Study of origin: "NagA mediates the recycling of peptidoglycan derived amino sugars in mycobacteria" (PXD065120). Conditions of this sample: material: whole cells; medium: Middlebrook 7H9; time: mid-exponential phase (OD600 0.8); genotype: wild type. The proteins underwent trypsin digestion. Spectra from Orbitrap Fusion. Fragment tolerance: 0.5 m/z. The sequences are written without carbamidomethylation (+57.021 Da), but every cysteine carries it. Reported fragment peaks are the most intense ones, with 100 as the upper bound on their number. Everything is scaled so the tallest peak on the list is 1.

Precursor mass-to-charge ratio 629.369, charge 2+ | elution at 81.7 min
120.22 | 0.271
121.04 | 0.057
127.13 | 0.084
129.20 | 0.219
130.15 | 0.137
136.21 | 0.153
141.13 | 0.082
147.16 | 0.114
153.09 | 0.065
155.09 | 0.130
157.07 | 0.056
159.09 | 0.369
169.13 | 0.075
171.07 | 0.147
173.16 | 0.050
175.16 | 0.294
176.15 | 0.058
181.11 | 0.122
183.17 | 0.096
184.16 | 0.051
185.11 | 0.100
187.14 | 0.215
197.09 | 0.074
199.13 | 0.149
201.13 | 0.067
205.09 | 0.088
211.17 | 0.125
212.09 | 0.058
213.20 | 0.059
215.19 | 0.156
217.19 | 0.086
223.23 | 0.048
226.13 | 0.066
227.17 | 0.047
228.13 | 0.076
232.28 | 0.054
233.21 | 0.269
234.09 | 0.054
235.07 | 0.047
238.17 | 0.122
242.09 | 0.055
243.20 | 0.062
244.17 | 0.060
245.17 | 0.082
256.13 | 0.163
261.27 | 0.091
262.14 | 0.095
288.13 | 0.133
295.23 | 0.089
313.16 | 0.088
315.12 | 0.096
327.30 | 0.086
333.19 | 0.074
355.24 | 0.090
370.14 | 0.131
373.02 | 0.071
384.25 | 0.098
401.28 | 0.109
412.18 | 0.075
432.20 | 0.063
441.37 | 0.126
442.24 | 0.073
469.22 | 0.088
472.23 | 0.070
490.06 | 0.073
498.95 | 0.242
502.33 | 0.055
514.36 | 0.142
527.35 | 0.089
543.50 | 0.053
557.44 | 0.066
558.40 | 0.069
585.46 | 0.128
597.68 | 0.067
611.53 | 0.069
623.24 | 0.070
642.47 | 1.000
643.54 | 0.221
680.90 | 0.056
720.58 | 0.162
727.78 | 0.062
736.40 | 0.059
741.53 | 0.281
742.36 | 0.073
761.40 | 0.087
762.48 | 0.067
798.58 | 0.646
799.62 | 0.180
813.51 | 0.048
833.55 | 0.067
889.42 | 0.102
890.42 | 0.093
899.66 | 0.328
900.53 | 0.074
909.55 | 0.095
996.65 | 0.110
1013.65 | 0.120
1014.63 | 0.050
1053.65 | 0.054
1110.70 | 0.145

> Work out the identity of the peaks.
157.07: y1-H2O
175.16: y1
187.14: b2-H2O
205.09: b2
262.14: b3
288.13: y2
384.25: y3-NH3
401.28: y3
432.20: a5
498.95: y10++
514.36: y4
527.35: y11++
585.46: y5
642.47: y6
643.54: y6 isotope
741.53: y7
742.36: y7 isotope
798.58: y8
799.62: y8 isotope
899.66: y9
900.53: y9 isotope
996.65: y10
1053.65: y11
1110.70: y12

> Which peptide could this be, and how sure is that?
FGGPTGVGALLLR
P(correct): 0.99